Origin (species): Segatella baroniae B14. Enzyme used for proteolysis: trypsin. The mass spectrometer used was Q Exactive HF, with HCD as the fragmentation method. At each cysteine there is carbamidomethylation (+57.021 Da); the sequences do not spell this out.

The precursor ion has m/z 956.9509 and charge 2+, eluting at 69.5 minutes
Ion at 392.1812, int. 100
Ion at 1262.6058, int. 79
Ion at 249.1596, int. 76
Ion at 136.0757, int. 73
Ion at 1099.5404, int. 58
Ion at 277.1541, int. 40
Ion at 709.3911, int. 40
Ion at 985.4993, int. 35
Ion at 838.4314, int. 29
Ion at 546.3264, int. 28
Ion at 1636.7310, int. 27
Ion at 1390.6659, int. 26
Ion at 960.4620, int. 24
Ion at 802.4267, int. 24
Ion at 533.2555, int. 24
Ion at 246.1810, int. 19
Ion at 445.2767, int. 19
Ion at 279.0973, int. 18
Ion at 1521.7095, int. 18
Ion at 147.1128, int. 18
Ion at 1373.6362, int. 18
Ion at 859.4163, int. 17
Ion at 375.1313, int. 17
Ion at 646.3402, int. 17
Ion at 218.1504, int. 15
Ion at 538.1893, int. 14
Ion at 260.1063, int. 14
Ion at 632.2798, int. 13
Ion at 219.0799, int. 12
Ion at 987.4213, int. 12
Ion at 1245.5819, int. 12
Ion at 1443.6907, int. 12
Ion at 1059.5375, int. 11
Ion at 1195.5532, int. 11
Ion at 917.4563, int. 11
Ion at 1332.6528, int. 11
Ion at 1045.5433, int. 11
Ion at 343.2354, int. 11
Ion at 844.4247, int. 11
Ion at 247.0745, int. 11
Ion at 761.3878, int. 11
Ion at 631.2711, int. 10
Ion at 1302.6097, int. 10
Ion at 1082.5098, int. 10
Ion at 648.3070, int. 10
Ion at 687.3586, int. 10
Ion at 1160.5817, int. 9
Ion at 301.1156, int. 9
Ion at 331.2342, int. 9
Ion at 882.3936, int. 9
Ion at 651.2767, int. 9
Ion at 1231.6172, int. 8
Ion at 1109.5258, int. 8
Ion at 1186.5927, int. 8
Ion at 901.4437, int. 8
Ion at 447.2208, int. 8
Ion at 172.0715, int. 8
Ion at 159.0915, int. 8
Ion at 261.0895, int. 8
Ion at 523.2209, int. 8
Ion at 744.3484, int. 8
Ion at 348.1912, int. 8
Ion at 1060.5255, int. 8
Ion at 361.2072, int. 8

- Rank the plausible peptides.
  IYDMQYNFEYTNLAK [high, 90%]

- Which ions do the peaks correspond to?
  [(136.0757, "Imm-Y"), (147.1128, "y1"), (218.1504, "y2"), (219.0799, "int(DM-28)"), (247.0745, "int(DM)"), (249.1596, "a2"), (260.1063, "int(MQ)"), (277.1541, "b2"), (279.0973, "int(YD)"), (331.2342, "y3"), (375.1313, "int(DMQ)"), (392.1812, "b3"), (445.2767, "y4"), (523.2209, "b4"), (546.3264, "y5"), (651.2767, "b5"), (709.3911, "y6"), (838.4314, "y7"), (985.4993, "y8"), (1082.5098, "y9-17"), (1099.5404, "y9"), (1245.5819, "y10-17"), (1262.6058, "y10"), (1373.6362, "y11-17"), (1390.6659, "y11"), (1521.7095, "y12"), (1636.7310, "y13")]

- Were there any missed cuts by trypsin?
  Missed cleavages: none.

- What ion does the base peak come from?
  m/z 392.1812: b3, the first 3 residues (IYD), charge 1+.

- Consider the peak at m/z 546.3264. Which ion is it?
  Ion y5 is the peak at m/z 546.3264: the last 5 residues (TNLAK), charge 1+.